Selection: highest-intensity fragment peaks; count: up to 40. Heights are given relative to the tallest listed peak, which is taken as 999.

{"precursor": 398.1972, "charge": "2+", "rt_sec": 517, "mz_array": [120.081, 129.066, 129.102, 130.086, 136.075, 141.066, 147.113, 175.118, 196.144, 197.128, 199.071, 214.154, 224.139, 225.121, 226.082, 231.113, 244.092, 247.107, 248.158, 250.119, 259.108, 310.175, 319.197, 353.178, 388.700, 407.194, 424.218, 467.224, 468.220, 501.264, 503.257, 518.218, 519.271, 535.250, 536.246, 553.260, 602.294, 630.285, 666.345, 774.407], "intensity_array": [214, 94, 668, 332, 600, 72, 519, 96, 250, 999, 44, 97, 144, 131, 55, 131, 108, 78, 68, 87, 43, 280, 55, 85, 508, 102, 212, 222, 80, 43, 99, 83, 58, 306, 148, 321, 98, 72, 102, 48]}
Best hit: EFEAATK
Match confidence: high, 98%
Lower-ranked matches: n/a
Modifications: none
Formula: C35H54N8O13
Calculated mass: 794.3810 Da
Explained intensity: 27%
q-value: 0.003
Stretches of unproven order: E3-A4
Peak assignments:
| m/z | ion |
|---|---|
| 147.11 | y_1 +K |
| 248.16 | y_2 +T |
| 319.20 | y_3 +A |
| 519.27 | y_5 +EA |
| 666.35 | y_6 +F |
| 129.10 | y_1-H2O |
| 130.09 | y_1-NH3 |
| 501.26 | y_5-H2O |
| 259.11 | b_2-H2O |
| 120.08 | Imm-F |

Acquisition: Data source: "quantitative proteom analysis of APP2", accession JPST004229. Taxon: Arabidopsis thaliana. The peptides result from digestion with trypsin. MS2 spectra: HCD, acquired on Orbitrap Exploris 480.